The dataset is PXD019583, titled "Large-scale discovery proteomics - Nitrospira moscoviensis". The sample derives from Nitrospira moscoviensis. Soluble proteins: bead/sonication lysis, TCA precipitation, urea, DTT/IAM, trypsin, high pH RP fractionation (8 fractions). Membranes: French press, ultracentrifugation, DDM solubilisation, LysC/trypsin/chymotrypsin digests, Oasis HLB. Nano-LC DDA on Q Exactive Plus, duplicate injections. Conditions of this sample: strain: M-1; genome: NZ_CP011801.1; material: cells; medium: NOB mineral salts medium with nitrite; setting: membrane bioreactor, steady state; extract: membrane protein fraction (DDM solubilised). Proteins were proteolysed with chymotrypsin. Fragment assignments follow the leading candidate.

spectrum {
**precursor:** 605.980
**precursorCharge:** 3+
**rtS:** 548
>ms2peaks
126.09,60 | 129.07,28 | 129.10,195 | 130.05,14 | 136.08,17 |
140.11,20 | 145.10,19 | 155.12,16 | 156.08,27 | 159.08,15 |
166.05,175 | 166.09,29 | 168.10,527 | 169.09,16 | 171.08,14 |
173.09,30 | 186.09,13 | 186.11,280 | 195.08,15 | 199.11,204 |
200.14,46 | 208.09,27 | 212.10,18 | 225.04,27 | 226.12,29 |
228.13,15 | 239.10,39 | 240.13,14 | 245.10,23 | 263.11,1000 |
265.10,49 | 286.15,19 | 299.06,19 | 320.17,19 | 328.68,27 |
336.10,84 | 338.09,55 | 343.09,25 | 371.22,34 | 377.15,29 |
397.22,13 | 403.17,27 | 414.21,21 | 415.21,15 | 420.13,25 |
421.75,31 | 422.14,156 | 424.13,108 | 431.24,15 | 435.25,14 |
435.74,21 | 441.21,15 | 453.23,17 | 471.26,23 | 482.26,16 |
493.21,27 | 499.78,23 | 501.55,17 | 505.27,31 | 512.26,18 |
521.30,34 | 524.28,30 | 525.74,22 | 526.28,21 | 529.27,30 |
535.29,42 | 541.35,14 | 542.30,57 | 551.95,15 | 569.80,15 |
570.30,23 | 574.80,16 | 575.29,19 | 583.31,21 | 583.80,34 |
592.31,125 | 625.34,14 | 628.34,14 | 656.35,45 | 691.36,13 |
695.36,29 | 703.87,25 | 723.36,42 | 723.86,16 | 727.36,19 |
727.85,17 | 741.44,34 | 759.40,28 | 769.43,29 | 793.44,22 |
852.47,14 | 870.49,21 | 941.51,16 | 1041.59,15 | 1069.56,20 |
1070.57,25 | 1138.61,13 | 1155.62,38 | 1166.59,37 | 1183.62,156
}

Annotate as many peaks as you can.
129.10 -> y1-H2O, 1183.62 -> b12, 592.31 -> b12^2+, 542.30 -> b5, 656.35 -> b6, 535.29 -> b11^2+, 1155.62 -> a12, 1166.59 -> b12-NH3, 583.80 -> b12-NH3^2+, 741.44 -> a7, 769.43 -> b7, 328.68 -> b6^2+, 1070.57 -> b11 iso1, 471.26 -> b9^2+, 499.78 -> b10^2+, 526.28 -> b11-H2O^2+, 414.21 -> b4, 870.49 -> b8, 435.74 -> b8^2+, 583.31 -> b12-H2O^2+, 1069.56 -> b11, 320.17 -> b6-NH3^2+, 286.15 -> b2, 941.51 -> b9, 1041.59 -> a11, 852.47 -> b8-H2O

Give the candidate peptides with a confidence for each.
REGAKNITAGANPM[Oxidation]EIK
ID confidence: 0.90